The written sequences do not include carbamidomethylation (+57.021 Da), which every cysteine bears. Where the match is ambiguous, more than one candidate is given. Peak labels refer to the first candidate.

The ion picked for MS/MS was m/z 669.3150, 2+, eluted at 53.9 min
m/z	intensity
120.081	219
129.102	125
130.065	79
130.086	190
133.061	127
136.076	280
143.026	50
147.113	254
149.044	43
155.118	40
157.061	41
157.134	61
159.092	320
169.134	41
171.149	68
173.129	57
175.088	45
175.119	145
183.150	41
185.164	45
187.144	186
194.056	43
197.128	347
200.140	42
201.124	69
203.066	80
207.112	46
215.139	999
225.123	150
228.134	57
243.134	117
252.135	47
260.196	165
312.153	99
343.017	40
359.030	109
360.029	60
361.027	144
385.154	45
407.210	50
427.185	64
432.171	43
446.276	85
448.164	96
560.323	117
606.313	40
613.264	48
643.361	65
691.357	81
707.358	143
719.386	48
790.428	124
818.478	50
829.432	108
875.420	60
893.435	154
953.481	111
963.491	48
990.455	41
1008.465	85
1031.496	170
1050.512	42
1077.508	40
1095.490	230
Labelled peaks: 147.113 y1 +K; 260.196 y2 +L; 446.276 y3 +W; 560.323 y4 +N; 707.358 y5 +M(+15.99); 893.435 y6 +W; 1008.465 y7 +D; 1095.490 y8 +S; 243.134 b2 +EL; 129.102 y1-H2O; 130.086 y1-NH3; 643.361 y5-CH4SO; 829.432 y6-CH4SO; 990.455 y7-H2O; 1031.496 y8-CH4SO; 225.123 b2-H2O; 312.153 b3-H2O; 427.185 b4-H2O; 613.264 b5-H2O; 215.139 a2; 173.129 internal LS-CO; 201.124 internal LS; 203.066 internal SD; 448.164 internal WM(+15.99)N; 159.092 imm. W
Likeliest peptide: ELSDWM(+15.99)NWLK
Estimated probability: 99%
Modifications: oxidation on M6 | Chemical formula: C61H88N14O18S | Calculated mass: 1336.6122 Da | Explained intensity: 56% | Cleavages seen: 8 of 9 | Precursor neutral mass: 1336.615 Da | Residues whose order the peaks leave open: E1-L2

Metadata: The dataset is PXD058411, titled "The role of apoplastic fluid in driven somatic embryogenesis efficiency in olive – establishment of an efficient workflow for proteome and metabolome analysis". Biological source: Olea europaea subsp. europaea. The enzyme used for digestion was trypsin. Instrument: Orbitrap Exploris 240.